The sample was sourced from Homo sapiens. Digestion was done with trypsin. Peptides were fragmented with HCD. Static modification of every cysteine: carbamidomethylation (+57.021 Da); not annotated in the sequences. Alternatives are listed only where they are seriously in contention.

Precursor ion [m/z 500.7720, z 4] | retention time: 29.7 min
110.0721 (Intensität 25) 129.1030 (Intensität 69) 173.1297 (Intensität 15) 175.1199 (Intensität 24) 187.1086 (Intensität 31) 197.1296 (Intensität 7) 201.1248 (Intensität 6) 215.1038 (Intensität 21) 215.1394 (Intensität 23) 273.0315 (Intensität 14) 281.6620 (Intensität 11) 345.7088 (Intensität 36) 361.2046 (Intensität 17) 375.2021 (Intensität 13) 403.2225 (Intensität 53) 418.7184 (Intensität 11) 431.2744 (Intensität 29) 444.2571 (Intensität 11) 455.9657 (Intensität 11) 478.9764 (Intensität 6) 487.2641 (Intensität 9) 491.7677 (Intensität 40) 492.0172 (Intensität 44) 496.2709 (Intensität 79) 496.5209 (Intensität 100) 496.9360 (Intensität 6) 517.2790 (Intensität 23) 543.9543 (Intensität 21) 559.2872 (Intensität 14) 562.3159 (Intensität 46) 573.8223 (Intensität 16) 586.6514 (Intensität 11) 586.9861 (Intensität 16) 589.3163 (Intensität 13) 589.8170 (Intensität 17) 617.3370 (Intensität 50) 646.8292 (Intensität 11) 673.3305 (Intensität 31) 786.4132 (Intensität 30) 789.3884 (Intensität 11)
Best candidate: ELKGTTHSLLDDKMQKR
Probability: 0.99
Runners-up: none close
Modified residues: none | Chemical formula: C84H146N26O28S | Theoretical neutral mass: 1999.0521 Da | Precursor mass error: +3.4 ppm | Share of listed intensity explained: 64% | Protein: Regulator of G-protein signaling 1 (RGS1, Q08116) | Location: 25-41 | Organism: Homo sapiens
Labelled peaks:
175.1199: y1+
431.2744: y3+
562.3159: y4+
281.6620: y4++
345.7088: y5++
403.2225: y6++
517.2790: y8++
573.8223: y9++
617.3370: y10++
543.9543: y14+++
586.6514: y15+++
375.2021: b7-H2O++
418.7184: b8-H2O++
589.3163: b11-H2O++
646.8292: b12-H2O++
215.1394: a2+
496.2709: precursor-H2O++++
496.5209: precursor-NH3++++
173.1297: internal SL-CO
201.1248: internal SL
110.0721: H immonium
586.9861: y15+++ isotope
589.8170: b11-H2O++ isotope